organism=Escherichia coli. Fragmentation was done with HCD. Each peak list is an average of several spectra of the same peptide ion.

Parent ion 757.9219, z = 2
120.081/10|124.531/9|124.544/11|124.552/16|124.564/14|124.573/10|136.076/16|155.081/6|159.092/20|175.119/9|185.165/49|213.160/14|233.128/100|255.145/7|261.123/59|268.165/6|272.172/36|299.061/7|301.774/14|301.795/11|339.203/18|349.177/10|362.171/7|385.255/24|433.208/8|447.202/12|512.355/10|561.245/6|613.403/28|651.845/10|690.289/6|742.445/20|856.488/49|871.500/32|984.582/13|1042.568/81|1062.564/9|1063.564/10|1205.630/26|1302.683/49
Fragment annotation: [(175.119, "y1+"), (272.172, "y2+"), (385.255, "y3+"), (512.355, "y4+"), (613.403, "y5+"), (742.445, "y6+"), (856.488, "y7+"), (1042.568, "y8+"), (1205.630, "y9+"), (1302.683, "y10+"), (651.845, "y10++"), (213.160, "b2+"), (255.145, "y2-NH3+"), (185.165, "a2+"), (233.128, "int. PY-CO"), (261.123, "int. PY"), (447.202, "int. PYW"), (561.245, "int. PYWN"), (690.289, "int. PYWNE"), (136.076, "immonium Y"), (159.092, "immonium W")]
Possible sequences:
* VIPYWNETI(+14.02)LPR	99%
Modified residues: methylation on I9; Molecular formula: C73H111N17O18; Theoretical neutral mass: 1513.8293 Da; Source protein: 2,3-bisphosphoglycerate-dependent phosphoglycerate mutase (gpmA, P62707); Protein positions: 161-172; Order not fixed by the main ion series: V1-I2